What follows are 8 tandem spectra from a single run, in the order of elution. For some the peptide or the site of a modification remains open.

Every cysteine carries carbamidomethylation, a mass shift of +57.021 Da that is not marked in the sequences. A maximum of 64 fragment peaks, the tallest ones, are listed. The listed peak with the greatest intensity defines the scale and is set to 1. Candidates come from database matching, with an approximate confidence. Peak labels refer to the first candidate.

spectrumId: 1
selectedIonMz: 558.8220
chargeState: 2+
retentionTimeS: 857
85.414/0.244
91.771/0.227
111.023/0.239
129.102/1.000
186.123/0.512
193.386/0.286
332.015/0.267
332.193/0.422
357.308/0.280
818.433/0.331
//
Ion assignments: 332.19 [y3]; 818.43 [y8]; 129.10 [y1-H2O]
Possible sequences:
#1 LGKGQSTIANK [0.60]
#2 something unlisted [0.40]
Precursor neutral mass: 1115.629 Da

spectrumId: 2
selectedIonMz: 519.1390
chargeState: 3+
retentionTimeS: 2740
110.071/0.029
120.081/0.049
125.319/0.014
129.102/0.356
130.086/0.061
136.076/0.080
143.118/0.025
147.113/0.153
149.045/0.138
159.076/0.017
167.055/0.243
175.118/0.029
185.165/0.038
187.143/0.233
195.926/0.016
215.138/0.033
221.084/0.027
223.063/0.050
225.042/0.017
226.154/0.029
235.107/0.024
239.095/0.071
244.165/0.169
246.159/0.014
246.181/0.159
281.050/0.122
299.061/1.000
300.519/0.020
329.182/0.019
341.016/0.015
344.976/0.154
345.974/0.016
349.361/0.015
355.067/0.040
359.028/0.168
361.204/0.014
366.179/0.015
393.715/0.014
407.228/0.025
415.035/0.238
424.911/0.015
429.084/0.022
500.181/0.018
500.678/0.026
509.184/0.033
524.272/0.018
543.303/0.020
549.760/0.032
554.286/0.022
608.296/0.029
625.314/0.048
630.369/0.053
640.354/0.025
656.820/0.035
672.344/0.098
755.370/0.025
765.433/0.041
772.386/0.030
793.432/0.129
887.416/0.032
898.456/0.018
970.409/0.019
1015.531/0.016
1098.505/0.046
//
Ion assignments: nothing assigned
Possible sequences: unknown
Precursor neutral mass: 1554.395 Da

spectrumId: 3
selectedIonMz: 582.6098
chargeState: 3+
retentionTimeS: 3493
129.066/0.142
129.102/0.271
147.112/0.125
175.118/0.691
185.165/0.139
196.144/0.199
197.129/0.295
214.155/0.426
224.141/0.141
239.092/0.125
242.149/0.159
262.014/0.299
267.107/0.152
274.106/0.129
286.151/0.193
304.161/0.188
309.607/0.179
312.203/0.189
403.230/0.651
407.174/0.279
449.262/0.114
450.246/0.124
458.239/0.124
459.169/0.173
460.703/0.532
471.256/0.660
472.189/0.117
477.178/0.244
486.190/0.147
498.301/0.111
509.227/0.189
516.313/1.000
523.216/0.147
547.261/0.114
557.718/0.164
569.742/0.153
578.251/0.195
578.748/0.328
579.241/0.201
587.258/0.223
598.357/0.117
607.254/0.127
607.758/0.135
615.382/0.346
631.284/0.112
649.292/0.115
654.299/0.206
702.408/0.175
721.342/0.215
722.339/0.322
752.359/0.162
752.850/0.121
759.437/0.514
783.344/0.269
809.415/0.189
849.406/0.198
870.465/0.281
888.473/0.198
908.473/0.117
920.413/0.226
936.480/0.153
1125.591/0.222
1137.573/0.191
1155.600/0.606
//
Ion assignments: nothing assigned
Possible sequences: unknown
Precursor neutral mass: 1744.808 Da

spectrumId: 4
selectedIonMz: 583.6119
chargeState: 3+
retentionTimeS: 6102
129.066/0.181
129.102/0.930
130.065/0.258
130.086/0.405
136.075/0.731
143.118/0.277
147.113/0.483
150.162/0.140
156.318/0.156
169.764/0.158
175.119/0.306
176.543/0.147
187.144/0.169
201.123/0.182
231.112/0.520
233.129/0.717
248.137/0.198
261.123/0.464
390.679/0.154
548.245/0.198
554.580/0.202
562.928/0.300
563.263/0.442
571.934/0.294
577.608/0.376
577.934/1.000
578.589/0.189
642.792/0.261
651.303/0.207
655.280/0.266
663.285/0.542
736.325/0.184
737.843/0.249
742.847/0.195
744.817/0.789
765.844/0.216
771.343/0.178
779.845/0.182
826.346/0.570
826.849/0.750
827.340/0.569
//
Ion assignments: nothing assigned
Possible sequences: none found
Precursor neutral mass: 1747.814 Da

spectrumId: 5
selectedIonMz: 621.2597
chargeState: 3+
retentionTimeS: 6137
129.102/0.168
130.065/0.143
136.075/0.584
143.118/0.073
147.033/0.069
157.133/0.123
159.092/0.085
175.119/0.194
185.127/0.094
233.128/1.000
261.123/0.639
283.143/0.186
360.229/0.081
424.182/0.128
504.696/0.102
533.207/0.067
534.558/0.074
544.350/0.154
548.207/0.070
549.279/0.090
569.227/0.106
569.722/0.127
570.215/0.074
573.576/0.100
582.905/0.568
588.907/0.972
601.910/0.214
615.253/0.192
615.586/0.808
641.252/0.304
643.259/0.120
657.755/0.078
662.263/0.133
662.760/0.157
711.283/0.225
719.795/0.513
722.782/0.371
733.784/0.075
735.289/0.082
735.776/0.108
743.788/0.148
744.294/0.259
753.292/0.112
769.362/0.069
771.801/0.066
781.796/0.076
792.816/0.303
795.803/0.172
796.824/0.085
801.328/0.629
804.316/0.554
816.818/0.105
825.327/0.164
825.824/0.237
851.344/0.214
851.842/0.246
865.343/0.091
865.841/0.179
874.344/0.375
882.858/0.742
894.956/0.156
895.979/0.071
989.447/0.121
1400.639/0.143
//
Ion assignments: nothing assigned
Possible sequences: no peptide assigned
Precursor neutral mass: 1860.757 Da

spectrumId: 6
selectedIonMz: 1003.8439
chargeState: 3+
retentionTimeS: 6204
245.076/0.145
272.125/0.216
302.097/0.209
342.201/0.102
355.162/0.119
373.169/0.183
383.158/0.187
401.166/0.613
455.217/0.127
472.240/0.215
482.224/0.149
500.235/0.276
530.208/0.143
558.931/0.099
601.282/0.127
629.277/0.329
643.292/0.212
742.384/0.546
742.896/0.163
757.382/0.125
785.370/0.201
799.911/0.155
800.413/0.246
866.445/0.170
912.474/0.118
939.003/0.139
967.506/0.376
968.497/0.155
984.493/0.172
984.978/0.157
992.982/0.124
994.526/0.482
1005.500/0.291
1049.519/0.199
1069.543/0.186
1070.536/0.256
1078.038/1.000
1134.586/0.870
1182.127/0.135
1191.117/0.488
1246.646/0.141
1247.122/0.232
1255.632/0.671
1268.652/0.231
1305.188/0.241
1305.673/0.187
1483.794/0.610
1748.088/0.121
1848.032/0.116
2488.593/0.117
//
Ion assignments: nothing assigned
Possible sequences: unassigned
Precursor neutral mass: 3008.510 Da

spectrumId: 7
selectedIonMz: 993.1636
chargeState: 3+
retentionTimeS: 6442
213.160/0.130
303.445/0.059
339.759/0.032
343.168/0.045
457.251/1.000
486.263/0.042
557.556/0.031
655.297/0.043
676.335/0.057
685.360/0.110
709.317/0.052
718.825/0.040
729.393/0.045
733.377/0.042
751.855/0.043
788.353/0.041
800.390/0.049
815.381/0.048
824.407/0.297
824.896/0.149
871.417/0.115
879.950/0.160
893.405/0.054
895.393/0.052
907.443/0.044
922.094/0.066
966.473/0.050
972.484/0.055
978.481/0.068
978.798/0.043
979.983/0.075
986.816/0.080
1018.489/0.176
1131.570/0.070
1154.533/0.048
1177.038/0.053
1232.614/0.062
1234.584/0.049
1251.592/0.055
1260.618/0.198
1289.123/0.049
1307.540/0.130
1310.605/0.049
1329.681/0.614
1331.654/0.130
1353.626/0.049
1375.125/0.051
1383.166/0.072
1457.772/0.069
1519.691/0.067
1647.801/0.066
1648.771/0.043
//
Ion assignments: nothing assigned
Possible sequences: none found
Precursor neutral mass: 2976.469 Da

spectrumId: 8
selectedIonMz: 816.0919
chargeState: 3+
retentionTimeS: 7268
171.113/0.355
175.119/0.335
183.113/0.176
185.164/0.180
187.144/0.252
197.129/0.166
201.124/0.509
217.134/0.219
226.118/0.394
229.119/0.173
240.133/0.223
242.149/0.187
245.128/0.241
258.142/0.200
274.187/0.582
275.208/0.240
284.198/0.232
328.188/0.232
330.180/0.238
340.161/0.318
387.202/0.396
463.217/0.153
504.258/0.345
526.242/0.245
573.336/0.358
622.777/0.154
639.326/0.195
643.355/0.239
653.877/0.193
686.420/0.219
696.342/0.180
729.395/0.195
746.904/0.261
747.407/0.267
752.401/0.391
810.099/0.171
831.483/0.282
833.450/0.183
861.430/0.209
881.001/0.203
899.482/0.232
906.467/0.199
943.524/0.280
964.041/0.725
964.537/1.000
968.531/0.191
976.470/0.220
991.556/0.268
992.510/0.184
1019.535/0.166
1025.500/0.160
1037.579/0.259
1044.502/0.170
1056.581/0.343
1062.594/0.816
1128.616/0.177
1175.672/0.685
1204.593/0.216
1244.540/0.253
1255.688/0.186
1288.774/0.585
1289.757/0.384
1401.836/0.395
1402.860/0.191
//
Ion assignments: 175.12 [y1]; 274.19 [y2]; 573.34 [y5]; 686.42 [y6]; 943.52 [y8]
Possible sequences:
#1 EFEKTPMNTLQALQELIADVR [0.80]
#2 something unlisted [0.20]
Precursor neutral mass: 2445.254 Da

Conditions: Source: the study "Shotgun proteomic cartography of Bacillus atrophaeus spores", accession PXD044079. This one is from Bacillus atrophaeus ATCC 9372. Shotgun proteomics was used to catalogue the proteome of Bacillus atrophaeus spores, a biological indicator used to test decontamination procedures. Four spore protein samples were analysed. Recorded for this sample: strain: ATCC 9372; material: spores; extract: SDS-PAGE single band, trypsin digest. Proteolysis: trypsin. The instrument used was Q Exactive HF.